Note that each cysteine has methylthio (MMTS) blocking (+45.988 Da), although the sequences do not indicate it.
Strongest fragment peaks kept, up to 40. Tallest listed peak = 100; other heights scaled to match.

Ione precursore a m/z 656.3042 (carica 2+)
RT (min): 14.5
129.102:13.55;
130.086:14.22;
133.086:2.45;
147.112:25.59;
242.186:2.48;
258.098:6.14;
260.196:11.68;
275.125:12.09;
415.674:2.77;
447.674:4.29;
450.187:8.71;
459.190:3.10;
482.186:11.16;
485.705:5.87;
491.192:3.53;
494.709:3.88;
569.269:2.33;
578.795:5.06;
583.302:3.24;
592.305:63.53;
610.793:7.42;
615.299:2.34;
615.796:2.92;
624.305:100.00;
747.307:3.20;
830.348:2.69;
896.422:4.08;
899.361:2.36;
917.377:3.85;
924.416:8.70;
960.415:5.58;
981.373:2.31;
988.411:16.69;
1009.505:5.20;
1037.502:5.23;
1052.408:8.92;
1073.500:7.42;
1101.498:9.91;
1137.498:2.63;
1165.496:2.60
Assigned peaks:
624.305 parent-CH4SO++
147.112 y1+
988.411 b10-CH4SO+
130.086 y1-NH3+
129.102 y1-H2O+
260.196 y2+
482.186 b9-H2O++
1101.498 b11-CH4SO+
1052.408 b10+
447.674 b8++
917.377 b9-CH4SO+
491.192 b9++
747.307 b7+
830.348 b8-CH4SO+
1137.498 a11+
1165.496 b11+
242.186 y2-H2O+
569.269 b5-CH4SO+
981.373 b9+
Likeliest peptide: AM(ox)REEGGM(ox)SAIK (prob. 90%)
Chemical formula: C51H90N16O20S2
Monoisotopic mass: 1310.5959 Da
Error: -1.5 ppm
Intensity explained: 59%
Order taken from the database: A1-G7

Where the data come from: The sample derives from Marchantia polymorpha. Enzyme: trypsin. Acquisition details: instrument Orbitrap Exploris 480, fragmentation HCD.